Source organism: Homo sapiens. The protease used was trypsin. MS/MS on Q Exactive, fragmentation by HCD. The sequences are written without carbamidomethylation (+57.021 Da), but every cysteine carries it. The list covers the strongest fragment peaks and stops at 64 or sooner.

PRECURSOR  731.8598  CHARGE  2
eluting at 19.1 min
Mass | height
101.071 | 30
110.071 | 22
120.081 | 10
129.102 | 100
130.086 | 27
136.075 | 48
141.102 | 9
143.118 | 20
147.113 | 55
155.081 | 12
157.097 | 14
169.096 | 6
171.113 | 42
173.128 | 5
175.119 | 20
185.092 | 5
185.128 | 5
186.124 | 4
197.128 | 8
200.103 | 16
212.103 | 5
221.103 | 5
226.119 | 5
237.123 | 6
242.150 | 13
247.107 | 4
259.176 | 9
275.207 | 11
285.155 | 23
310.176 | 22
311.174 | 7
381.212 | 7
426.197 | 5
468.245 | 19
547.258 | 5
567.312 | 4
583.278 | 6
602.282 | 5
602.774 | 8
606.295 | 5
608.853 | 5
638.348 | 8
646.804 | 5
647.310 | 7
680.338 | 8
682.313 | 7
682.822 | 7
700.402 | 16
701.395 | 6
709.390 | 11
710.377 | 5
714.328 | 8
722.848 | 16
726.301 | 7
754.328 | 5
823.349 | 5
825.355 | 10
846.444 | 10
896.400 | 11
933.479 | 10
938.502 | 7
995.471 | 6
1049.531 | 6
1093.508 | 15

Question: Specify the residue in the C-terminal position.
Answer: Lysine (K).

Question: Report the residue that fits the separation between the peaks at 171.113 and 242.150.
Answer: With a residue mass of 71.037, alanine (A) matches the gap of 71.037.

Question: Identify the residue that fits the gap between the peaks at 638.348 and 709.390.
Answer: The distance between the peaks is 71.042, which fits the residue mass of alanine (A), 71.037.

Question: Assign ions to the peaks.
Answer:
ion	m/z
imm Q	101.071
imm H	110.071
y1-H2O+	129.102
y1-NH3+	130.086
imm Y	136.075
a2+	143.118
y1+	147.113
b2+	171.113
internal AQ	200.103
b3+	242.150
y2+	310.176
y3+	381.212
y4+	468.245
y10++	547.258
y5+	567.312
y11-H2O++	602.282
y11-NH3++	602.774
y6+	638.348
y12++	646.804
y12++ isotope	647.310
y7+	709.390
parent-H2O++	722.848
b7+	754.328
y8+	846.444
b9+	896.400
y9+	933.479
b10+	995.471
y10+	1093.508

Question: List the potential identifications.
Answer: VAAQCSHAAVSAYK
How sure: 0.99
Not ruled out: nothing close

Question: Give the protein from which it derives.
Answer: Peptidyl-tRNA hydrolase 2, mitochondrial (PTRH2, Q9Y3E5), residues 82 to 95.

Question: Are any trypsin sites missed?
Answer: Count: 0.

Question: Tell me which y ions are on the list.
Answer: y1, y2, y3, y4, y5, y6, y7, y8, y9, y10 and y12.

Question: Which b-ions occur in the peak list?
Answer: b2, b3, b7, b9 and b10.